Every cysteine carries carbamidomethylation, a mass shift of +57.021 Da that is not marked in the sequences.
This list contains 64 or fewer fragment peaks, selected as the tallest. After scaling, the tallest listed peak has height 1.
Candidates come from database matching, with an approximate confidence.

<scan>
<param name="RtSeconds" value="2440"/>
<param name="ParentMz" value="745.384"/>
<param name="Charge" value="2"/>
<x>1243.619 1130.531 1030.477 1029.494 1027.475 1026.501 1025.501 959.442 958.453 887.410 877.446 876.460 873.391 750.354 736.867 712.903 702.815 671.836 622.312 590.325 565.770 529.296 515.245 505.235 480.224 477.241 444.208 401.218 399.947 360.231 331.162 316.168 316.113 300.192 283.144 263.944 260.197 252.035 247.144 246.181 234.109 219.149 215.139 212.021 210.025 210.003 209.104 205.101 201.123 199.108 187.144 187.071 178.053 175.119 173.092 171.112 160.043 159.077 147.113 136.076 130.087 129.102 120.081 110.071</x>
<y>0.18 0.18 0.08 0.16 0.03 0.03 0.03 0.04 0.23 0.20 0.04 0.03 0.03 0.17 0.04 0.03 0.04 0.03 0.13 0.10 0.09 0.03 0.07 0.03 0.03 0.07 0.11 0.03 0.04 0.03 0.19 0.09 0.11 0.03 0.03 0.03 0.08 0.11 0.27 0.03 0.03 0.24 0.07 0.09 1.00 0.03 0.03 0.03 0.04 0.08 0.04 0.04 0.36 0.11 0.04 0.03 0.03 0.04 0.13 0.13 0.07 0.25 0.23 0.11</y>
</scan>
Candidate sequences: {"FVLTAAHCISNTR": "99%"}
Mods: only the fixed ones
Calculated monoisotopic mass: 1488.7507 Da
Explained intensity: 45%
Neutral mass: 1488.753 Da
Termini: one end was not made by the enzyme
Stretches of unproven order: S10-T12
Identified fragments: 110.071 is imm H; 120.081 is imm F; 173.092 is int(TA); 175.119 is y1; 187.144 is int(LT-CO); 201.123 is int(IS); 209.104 is int(AH); 215.139 is int(LT); 219.149 is a2; 247.144 is b2; 360.231 is b3; 444.208 is y7 2+; 477.241 is y4; 515.245 is y9 2+; 565.770 is y10 2+; 590.325 is y5; 622.312 is y11 2+; 671.836 is y12 2+; 736.867 is precursor-NH3 2+; 750.354 is y6; 887.410 is y7; 958.453 is y8; 1029.494 is y9; 1130.531 is y10; 1243.619 is y11

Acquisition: Digestion: trypsin. Instrument for these spectra: Q Exactive HF.